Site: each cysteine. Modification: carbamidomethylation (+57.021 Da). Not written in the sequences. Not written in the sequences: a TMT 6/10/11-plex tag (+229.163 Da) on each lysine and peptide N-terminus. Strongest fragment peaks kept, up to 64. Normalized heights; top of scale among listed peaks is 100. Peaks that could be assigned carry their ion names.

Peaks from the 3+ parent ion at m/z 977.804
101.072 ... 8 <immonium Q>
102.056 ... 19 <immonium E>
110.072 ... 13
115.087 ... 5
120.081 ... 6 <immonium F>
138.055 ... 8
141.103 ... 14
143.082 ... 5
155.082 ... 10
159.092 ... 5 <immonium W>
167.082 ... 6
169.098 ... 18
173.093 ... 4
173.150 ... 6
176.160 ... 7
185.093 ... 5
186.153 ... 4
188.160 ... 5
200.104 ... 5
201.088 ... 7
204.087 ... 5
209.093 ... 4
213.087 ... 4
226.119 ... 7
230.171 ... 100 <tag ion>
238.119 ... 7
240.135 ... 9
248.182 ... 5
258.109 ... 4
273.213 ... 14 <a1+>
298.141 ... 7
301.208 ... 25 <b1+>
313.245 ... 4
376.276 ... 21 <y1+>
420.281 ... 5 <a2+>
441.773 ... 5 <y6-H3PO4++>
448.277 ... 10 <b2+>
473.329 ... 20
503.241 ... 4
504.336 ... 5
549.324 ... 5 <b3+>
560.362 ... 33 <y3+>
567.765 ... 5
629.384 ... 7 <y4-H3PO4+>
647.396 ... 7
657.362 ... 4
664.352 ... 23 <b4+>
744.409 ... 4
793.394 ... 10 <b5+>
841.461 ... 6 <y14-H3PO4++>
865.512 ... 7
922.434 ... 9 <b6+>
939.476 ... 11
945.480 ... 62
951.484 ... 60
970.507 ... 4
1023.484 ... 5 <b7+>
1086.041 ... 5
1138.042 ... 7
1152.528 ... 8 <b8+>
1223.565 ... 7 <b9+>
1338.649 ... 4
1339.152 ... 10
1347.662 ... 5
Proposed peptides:
1. AFTDEETEAQAGQASWPRS[Phospho]PSK (0.70)
2. AFTDEETEAQAGQAS[Phospho]WPRSPSK (0.25)
Localization is not certain.
From protein: Dystrophia myotonica WD repeat-containing protein (Dmwd, Q08274)
Position in protein: 625-646
Species: Mus musculus
Neutral mass: 2930.390 Da

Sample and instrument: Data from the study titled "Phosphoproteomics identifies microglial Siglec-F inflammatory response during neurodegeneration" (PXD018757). This one is from Mus musculus. Recorded for this sample: method: TMT labelled, phosphopeptide enrichment, LC-MS/MS. Digest: trypsin. Precursors were fragmented using HCD.